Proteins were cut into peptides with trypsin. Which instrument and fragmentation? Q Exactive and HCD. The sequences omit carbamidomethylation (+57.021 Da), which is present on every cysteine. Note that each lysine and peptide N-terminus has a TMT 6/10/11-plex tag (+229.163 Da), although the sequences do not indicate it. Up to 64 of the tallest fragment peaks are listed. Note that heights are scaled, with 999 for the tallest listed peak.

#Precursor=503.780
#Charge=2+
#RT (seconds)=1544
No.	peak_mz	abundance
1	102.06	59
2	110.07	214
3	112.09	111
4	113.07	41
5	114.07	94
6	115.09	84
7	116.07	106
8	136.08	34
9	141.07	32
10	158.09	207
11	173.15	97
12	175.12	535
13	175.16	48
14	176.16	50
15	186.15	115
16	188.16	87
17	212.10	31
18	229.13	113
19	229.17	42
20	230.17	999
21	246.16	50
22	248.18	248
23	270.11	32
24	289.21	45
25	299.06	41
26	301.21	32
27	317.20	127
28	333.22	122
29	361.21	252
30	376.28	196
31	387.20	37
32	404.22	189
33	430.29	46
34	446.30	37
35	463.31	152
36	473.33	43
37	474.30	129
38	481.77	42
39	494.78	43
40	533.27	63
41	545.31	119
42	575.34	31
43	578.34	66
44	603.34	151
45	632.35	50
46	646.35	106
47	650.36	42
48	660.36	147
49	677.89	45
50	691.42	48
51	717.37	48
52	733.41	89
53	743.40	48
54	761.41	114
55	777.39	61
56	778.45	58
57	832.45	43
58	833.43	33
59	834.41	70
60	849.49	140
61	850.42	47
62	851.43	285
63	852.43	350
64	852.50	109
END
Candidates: {"MIEGTAR": 0.99}
PTMs: only the fixed ones
Formula: C39[13C]4H76N11[15N]O13S
Calculated monoisotopic mass: 1005.5480 Da
Share of listed intensity explained: 50%
Bond coverage: 6 of 6
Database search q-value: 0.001
Neutral mass: 1005.545 Da
Marked peaks:
* 102.06 = E immonium
* 112.09 = R-NH3 immonium
* 158.09 = y1-NH3
* 175.12 = y1
* 229.13 = y2-NH3
* 230.17 = whole tag
* 246.16 = y2
* 333.22 = a1
* 361.21 = b1
* 387.20 = y4-NH3
* 404.22 = y4
* 446.30 = a2
* 474.30 = b2
* 494.78 = parent-H2O++
* 533.27 = y5
* 575.34 = a3
* 603.34 = b3
* 646.35 = y6
* 660.36 = b4
* 733.41 = a5
* 743.40 = b5-H2O
* 761.41 = b5